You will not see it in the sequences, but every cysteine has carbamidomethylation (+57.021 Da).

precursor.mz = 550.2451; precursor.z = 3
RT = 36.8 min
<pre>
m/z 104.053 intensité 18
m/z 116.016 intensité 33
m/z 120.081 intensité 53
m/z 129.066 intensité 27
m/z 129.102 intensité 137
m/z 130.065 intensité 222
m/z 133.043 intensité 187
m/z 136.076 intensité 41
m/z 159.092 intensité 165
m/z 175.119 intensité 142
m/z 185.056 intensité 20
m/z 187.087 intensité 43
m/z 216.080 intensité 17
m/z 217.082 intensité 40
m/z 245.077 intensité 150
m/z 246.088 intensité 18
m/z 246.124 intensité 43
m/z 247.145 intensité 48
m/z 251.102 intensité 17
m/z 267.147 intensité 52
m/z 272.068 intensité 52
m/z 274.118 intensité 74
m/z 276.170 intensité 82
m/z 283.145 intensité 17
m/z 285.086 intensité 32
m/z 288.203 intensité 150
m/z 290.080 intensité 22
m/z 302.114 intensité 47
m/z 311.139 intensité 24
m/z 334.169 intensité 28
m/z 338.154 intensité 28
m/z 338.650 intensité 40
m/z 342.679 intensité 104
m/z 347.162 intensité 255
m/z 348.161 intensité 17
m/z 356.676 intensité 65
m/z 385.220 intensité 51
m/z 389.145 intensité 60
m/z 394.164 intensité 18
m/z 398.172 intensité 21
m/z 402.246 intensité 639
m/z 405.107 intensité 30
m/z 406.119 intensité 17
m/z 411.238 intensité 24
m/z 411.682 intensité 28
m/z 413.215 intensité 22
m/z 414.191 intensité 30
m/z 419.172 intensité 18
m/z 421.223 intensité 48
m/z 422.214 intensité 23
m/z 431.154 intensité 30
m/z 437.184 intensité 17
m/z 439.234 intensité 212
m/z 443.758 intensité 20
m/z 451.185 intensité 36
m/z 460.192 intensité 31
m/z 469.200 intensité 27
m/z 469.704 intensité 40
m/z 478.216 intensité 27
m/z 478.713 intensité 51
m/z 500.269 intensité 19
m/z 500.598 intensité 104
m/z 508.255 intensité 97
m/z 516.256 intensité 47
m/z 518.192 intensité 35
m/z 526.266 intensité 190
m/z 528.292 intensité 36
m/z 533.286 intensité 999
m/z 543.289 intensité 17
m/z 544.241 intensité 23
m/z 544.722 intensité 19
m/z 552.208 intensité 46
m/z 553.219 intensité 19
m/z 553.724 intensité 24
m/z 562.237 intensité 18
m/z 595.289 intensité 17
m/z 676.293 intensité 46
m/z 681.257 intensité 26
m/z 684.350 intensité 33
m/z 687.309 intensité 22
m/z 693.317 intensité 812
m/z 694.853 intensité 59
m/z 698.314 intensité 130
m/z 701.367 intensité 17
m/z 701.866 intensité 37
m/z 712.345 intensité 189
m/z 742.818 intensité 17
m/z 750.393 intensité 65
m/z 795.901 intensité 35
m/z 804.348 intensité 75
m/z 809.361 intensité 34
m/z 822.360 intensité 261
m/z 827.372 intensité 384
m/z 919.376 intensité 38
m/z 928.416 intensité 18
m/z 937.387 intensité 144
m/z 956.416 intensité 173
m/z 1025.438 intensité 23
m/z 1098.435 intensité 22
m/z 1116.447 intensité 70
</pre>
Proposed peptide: KFYSWDECMNLR, probability 99%
Modifications: only the fixed ones | Formula: C73H105N19O21S2 | Theoretical neutral mass: 1647.7174 Da | Matched intensity: 82% | Bond coverage: 10 of 11 | Measured neutral mass: 1647.713 Da | Residues whose order the peaks leave open: K1-F2
Peaks accounted for: imm(M) at 104.05, imm(F) at 120.08, imm(C(cam)) at 133.04, imm(Y) at 136.08, imm(W) at 159.09, y1 at 175.12, int(DE-CO) at 217.08, int(DE) at 245.08, int(MN) at 246.09, int(SW-CO) at 246.12, int(YS) at 251.10, y4(2+) at 267.15, int(EC-H2O) at 272.07, int(SW) at 274.12, b2 at 276.17, int(FY-CO) at 283.15, y2 at 288.20, int(EC) at 290.08, int(WD) at 302.11, int(FY) at 311.14, y5-NH3(2+) at 338.65, y5(2+) at 347.16, b5-NH3(2+) at 348.16, b5(2+) at 356.68, y3-NH3 at 385.22, int(SWD) at 389.15, int(FYS) at 398.17, y3 at 402.25, int(DEC) at 405.11, int(CMN) at 406.12, a3 at 411.24, y6(2+) at 411.68, b6(2+) at 414.19, int(YSW-H2O) at 419.17, b3-H2O at 421.22, int(WDE) at 431.15, int(YSW) at 437.18, b3 at 439.23, y7-H2O(2+) at 460.19, y7(2+) at 469.20, b7-H2O(2+) at 469.70, b7(2+) at 478.71, b4-H2O at 508.26, y4-NH3 at 516.26, int(SWDE) at 518.19, b4 at 526.27, y4 at 533.29, precursor-H2O(3+) at 544.24, int(YSWD) at 552.21, y8-NH3(2+) at 553.72, y8(2+) at 562.24, y5-NH3 at 676.29, a5 at 684.35, y5 at 693.32, b5 at 712.35, y6-H2O at 804.35, b6-H2O at 809.36, y6 at 822.36, b6 at 827.37, y7-H2O at 919.38, a7 at 928.42, y7 at 937.39, b7 at 956.42, b8-H2O at 1098.44, b8 at 1116.45

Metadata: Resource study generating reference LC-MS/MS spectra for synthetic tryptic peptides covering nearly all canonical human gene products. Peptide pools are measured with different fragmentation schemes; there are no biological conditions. The sample: run type: standard. Fragmentation by HCD. These are synthetic peptides, not a digest.